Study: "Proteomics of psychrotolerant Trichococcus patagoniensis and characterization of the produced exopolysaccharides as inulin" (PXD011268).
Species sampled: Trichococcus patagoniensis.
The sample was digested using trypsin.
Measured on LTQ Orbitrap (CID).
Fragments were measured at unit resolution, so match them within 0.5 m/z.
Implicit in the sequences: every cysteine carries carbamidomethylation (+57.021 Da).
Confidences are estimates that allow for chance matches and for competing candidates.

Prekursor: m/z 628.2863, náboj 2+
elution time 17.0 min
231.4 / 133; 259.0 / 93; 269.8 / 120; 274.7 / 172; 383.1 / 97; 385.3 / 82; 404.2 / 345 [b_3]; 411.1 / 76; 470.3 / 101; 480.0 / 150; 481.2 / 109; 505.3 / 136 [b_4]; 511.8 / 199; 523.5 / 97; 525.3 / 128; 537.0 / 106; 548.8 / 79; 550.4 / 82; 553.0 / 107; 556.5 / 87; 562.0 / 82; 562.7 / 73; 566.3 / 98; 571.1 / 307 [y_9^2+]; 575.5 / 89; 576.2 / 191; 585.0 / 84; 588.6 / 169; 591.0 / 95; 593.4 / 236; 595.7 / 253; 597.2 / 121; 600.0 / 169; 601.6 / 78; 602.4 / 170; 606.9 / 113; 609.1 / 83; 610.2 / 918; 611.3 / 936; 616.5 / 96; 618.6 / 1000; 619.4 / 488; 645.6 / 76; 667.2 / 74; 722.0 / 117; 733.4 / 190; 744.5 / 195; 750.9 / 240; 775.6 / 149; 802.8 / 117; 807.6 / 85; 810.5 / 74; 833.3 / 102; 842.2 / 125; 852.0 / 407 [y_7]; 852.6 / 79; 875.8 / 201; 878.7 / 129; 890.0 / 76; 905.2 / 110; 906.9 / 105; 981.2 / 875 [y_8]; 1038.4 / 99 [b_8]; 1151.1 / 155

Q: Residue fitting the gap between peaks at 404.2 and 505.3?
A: A residue mass of 101.0, that of threonine (T), matches the observed gap of 101.1.

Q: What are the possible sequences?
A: NCETYQEIAK (95%)

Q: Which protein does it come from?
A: ATP-binding cassette subfamily B protein (C8U37_103172, A0A2T5IPN1), residues 724 to 733.